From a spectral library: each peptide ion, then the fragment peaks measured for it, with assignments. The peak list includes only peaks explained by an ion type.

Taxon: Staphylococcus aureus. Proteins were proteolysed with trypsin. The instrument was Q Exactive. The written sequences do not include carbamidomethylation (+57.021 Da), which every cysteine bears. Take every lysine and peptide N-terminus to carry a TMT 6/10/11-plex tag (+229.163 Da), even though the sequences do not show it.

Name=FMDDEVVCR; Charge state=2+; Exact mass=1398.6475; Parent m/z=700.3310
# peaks
102.055|71 "imm E",
112.087|129 "imm R-NH3",
120.081|57 "imm F",
133.043|130 "imm C(cam)",
158.092|171 "y1-NH3",
175.119|723 "y1",
230.170|999 "tag ion",
245.076|59 "int. DE",
260.106|73 "int. VC",
318.122|350 "y2-NH3",
335.149|114 "y2",
344.145|48 "int. DEV",
349.243|171 "a1",
360.103|49 "int. DDE",
377.238|276 "b1",
417.191|102 "y3-NH3",
434.217|70 "y3",
459.171|42 "int. DDEV",
491.143|42 "int. MDDE",
508.278|80 "b2",
533.286|179 "y4",
623.305|222 "b3",
662.328|368 "y5",
738.332|314 "b4",
777.354|207 "y6",
839.379|59 "a5",
867.374|346 "b5",
966.442|143 "b6"
//
P(correct): 99%

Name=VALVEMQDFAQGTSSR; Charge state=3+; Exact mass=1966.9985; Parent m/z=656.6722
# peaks
101.071|106 "imm Q",
102.055|115 "imm E",
104.053|328 "imm M",
112.087|39 "imm R-NH3",
120.081|328 "imm F",
158.092|44 "y1-NH3",
175.119|110 "y1",
200.103|27 "int. AQ",
229.118|23 "int. VE",
230.170|99 "tag ion",
235.108|51 "int. DF-CO",
245.124|34 "y2-NH3",
260.106|61 "int. MQ",
262.151|44 "y2",
263.102|32 "int. DF",
301.243|39 "a1",
309.153|37 "y6-H2O²⁺",
329.238|113 "b1",
332.156|29 "y3-NH3",
349.183|68 "y3",
375.133|93 "int. MQD",
400.275|229 "b2",
450.230|57 "y4",
485.364|52 "a3",
489.241|33 "y5-H2O",
490.224|26 "y5-NH3",
507.252|331 "y5",
513.359|605 "b3",
584.433|46 "a4",
612.427|562 "b4",
617.300|43 "y6-H2O",
618.283|98 "y6-NH3",
635.310|254 "y6",
706.347|349 "y7",
713.476|79 "a5",
741.469|999 "b5",
844.516|22 "a6",
853.415|265 "y8",
872.511|145 "b6",
950.432|25 "y9-H2O",
968.442|287 "y9",
1000.569|24 "b7",
1078.490|36 "y10-H2O",
1079.476|59 "y10-NH3",
1096.501|96 "y10",
1115.596|183 "b8",
1227.541|29 "y11"
//
P(correct): 99%

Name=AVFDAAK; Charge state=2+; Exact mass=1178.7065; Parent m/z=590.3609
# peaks
120.081|25 "imm F",
230.170|999 "tag ion",
273.212|303 "a1",
301.207|751 "b1",
334.139|20 "int. FDA",
362.170|18 "int. VFD",
372.281|202 "a2",
376.276|403 "y1",
400.276|497 "b2",
447.313|254 "y2",
518.350|878 "y3",
547.344|178 "b3",
616.349|19 "y4-NH3",
633.376|279 "y4",
662.371|931 "b4",
705.414|30 "a5",
733.408|280 "b5",
776.449|37 "a6",
780.445|501 "y5",
804.444|203 "b6",
879.513|301 "y6"
//
P(correct): 99%

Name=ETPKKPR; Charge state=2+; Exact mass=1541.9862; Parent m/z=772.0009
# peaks
112.087|104 "imm R-NH3",
175.119|188 "y1",
230.170|999 "tag ion",
272.172|264 "y2",
331.218|257 "a1",
359.213|641 "b1",
432.265|147 "a2",
460.260|381 "b2",
542.374|187 "y5²⁺",
629.430|109 "y3",
762.995|69 "prec-H2O²⁺",
763.492|924 "prec-NH3²⁺",
812.577|39 "int. PKK",
914.573|51 "b4",
1066.714|133 "y5-NH3",
1083.742|356 "y5",
1167.767|124 "y6-NH3",
1184.789|691 "y6",
1271.830|142 "b5"
//
P(correct): 99%